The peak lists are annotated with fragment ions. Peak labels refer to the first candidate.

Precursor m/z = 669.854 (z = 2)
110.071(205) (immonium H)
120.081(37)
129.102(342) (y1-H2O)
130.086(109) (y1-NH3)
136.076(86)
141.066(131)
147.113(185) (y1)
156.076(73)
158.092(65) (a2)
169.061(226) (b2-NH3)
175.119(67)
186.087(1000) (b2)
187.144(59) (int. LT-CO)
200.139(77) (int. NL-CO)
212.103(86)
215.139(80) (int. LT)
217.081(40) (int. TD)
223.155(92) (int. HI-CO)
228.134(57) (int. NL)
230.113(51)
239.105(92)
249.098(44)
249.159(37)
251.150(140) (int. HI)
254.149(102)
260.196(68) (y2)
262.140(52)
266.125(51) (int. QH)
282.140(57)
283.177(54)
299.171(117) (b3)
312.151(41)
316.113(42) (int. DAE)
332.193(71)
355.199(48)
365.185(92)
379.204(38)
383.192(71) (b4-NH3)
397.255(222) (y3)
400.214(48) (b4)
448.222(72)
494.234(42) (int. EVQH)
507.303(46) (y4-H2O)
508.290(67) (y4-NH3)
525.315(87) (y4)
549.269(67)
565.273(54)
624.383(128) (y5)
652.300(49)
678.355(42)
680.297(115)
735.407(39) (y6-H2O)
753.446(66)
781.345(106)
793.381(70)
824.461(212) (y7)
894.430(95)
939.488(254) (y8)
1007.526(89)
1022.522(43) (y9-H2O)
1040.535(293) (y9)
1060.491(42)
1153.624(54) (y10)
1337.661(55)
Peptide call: ANLTDAEVQHIK
Posterior probability: 0.99
Molecular formula: C57H95N17O20
Measured neutral mass: 1337.693 Da
Stretches of unproven order: A1-N2, A6-E7

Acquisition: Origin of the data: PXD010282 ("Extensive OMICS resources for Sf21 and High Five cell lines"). The study covers Spodoptera frugiperda and Trichoplusia ni. Sample conditions: strain: Sf21; material: cells; extract: tryptic peptides, high pH reversed-phase prefractionated; method: MaxQuant Andromeda peak list, HCD FTMS. The proteins underwent trypsin digestion. These are deconvoluted peaks, so an ion of higher charge, the precursor included, can appear at its 1+ m/z.